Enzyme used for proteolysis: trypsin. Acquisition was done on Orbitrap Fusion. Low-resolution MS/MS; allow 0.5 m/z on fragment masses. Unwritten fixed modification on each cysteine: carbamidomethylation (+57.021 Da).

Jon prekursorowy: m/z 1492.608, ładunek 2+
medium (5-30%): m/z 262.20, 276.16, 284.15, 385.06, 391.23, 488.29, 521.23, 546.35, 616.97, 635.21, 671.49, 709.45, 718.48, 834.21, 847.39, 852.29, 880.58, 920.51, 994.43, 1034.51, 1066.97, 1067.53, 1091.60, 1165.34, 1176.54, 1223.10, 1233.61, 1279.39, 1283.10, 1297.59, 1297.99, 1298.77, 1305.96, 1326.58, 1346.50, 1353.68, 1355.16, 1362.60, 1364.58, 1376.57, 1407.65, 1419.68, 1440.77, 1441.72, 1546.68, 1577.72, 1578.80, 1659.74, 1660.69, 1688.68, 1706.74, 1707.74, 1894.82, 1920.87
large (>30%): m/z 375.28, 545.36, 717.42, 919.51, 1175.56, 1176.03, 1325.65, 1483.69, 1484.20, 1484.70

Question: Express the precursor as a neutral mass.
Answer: Neutral mass = 2 × (m/z − 1.00728) = 2983.201 Da.

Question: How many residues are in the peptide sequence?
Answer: It contains 27 residues.

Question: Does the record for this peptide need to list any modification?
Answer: No reportable modification.

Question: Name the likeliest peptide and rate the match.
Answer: FQDEDGCPDTIEHDSFGDSDGDGIIDK 0.99

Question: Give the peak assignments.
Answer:
262.20	y2
375.28	y3
488.29	y4
545.36	y5
717.42	y7
919.51	y9
1034.51	y10
1091.60	y11
1325.65	y13
1440.77	y14
1577.72	y15
1706.74	y16
1920.87	y18
1066.97	y20++
1175.56	y22++
1297.59	y24++
1355.16	y25++
276.16	b2
391.23	b3
635.21	b5
852.29	b7
1165.34	b10
1407.65	b12
1659.74	b14
1688.68	y16-H2O
834.21	b7-H2O
1483.69	precursor-H2O++
546.35	y5 isotope
718.48	y7 isotope
920.51	y9 isotope
1326.58	y13 isotope
1441.72	y14 isotope
1578.80	y15 isotope
1660.69	b14 isotope
1707.74	y16 isotope

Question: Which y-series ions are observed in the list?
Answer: y2, y3, y4, y5, y7, y9, y10, y11, y13, y14, y15, y16, y18, y20, y22, y24 and y25.

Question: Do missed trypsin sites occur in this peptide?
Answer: The peptide contains none.

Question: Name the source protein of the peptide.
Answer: Thrombospondin type 3 repeat (Nmar_1526, A9A4W8), residues 464 to 490.

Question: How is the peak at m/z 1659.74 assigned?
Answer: The ion observed at m/z 1659.74 is b14. It represents the first 14 residues (FQDEDGCPDTIEHD), charge 1+.